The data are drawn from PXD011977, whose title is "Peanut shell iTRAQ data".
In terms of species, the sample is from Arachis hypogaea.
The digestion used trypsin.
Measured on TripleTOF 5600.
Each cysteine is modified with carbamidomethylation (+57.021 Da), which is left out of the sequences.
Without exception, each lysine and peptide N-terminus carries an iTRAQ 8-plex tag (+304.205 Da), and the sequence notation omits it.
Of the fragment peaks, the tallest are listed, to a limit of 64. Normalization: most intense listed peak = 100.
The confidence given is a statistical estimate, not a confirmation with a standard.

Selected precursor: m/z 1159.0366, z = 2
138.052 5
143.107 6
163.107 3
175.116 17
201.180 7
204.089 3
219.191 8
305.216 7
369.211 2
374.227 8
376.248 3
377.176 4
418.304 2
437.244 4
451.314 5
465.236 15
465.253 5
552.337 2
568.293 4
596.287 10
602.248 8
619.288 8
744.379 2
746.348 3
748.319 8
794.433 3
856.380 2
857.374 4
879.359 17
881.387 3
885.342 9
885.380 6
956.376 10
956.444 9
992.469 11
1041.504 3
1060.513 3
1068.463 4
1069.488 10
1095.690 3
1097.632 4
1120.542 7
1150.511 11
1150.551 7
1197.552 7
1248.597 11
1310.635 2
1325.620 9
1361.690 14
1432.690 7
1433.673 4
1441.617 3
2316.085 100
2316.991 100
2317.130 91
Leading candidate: CMCEALQQIMENQSDR
Match confidence: 0.99
Calculated monoisotopic mass: 2316.0274 Da; Precursor error: +13.5 ppm; Explained intensity: 25%; Bonds covered: 12 of 15; Precursor neutral mass: 2316.059 Da
Peak assignments: y1 = 175.116; y3 = 377.176; a1 = 437.244; b1 = 465.236; a2 = 568.293; b2 = 596.287; y5-NH3 = 602.248; y5 = 619.288; y6 = 748.319; y7 = 879.359; b4 = 885.342; b5 = 956.376; b6 = 1069.488; prec-NH3^2 = 1150.511; b7 = 1197.552; b8 = 1325.620; y12 = 1432.690